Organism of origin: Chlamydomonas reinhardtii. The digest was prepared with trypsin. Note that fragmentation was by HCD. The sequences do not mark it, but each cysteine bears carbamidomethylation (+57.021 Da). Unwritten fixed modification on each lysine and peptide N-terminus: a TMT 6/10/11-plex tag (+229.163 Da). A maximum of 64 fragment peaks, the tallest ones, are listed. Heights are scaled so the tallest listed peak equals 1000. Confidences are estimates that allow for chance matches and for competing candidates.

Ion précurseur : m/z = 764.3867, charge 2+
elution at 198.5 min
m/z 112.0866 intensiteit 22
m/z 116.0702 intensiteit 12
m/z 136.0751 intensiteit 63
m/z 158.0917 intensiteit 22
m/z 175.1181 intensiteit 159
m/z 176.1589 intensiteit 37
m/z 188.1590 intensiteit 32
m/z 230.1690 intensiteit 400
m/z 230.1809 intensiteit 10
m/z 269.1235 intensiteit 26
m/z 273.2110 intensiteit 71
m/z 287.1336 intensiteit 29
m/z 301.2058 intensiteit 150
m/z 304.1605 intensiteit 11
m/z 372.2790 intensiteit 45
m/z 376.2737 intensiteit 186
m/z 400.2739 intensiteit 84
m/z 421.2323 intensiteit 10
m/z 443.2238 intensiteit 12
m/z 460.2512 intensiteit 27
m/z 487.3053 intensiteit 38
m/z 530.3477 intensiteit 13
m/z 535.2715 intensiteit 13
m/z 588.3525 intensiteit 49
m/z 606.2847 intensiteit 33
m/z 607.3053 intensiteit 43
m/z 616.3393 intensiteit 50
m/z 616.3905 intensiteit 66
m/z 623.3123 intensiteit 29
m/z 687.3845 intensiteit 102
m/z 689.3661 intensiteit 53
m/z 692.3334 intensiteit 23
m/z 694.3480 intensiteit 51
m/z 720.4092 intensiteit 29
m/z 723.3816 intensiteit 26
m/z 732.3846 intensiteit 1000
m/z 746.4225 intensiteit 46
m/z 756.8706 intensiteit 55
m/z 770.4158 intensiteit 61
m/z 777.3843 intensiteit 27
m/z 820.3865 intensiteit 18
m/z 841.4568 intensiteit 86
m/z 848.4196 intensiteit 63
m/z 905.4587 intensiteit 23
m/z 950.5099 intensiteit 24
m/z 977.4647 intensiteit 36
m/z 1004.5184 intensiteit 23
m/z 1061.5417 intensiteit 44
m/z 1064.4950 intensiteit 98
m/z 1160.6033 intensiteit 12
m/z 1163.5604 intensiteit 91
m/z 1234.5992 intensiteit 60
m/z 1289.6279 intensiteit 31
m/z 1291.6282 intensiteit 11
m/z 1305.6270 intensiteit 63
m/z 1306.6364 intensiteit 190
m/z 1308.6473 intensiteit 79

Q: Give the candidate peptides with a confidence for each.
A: AVSEAM[Oxidation]AYGVER
Confidence: almost certain

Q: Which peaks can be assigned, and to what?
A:
R-NH3 immonium: 112.0866
Y immonium: 136.0751
y1-NH3: 158.0917
y1: 175.1181
intact tag: 230.1690
a1: 273.2110
y2-NH3: 287.1336
b1: 301.2058
y2: 304.1605
a2: 372.2790
b2: 400.2739
y4-NH3: 443.2238
y4: 460.2512
b3: 487.3053
y5-NH3: 606.2847
y5: 623.3123
b5: 687.3845
y6: 694.3480
precursor-CH4SO 2+: 732.3846
b6-CH4SO: 770.4158
y7-CH4SO: 777.3843
b7-CH4SO: 841.4568
y8-CH4SO: 848.4196
b7: 905.4587
y9-CH4SO: 977.4647
b8-CH4SO: 1004.5184
b9-CH4SO: 1061.5417
y10-CH4SO: 1064.4950
b10-CH4SO: 1160.6033
y11-CH4SO: 1163.5604

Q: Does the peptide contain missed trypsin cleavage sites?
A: No missed sites.

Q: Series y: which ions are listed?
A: y1, y2, y4, y5 and y6.